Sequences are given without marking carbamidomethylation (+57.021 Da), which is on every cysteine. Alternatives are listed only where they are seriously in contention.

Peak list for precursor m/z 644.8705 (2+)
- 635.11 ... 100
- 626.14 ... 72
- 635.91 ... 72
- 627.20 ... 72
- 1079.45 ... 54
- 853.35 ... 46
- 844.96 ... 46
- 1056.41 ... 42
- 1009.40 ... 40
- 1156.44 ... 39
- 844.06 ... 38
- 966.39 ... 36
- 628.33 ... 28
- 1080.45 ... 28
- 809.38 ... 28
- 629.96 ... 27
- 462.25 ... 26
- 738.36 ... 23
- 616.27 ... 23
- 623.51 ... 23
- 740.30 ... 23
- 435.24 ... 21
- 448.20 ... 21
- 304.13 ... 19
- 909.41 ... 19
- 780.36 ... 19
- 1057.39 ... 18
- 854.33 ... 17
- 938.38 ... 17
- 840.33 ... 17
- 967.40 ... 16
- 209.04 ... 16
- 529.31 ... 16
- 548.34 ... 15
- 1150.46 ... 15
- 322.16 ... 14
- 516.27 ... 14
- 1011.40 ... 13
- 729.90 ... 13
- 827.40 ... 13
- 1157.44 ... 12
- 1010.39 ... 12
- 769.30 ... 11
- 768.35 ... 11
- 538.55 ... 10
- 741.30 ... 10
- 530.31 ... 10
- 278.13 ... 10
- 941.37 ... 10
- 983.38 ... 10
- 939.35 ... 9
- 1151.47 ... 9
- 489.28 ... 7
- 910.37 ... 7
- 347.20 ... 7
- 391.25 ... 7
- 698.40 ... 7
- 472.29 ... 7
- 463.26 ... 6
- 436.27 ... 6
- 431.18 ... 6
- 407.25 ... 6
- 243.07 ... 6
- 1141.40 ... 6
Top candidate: K[Label:2H(4)]FAEAFEAIPR[Label:13C(6)], almost certain
Mods: a SILAC label on K1 and a heavy SILAC label on R11; Molecular formula: C54[13C]6H87[2H]4N15O16; Protein match: T-complex protein 1 subunit theta (CCT8, P50990); Residues: 440-450; Taxon: Homo sapiens; Residues whose order the peaks leave open: E4-A5, P10-R11
Ions assigned:
y(2): 278.13
y(3): 391.25
y(4): 462.25
b(6): 698.40
y(6): 738.36
y(7) or b(7)-H2O: 809.38
b(7): 827.40
y(8): 938.38
y(8) 13C: 939.35
y(9): 1009.40
y(9) 13C: 1010.39
b(9): 1011.40
y(10): 1156.44
y(10) 13C: 1157.44

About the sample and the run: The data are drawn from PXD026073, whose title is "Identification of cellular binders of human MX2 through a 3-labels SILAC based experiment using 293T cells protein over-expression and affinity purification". Taxonomy: Homo sapiens. The proteins were cleaved with trypsin. Acquisition instrument: LTQ Orbitrap Velos. Fragment masses are of low resolution, good to about 0.5 m/z.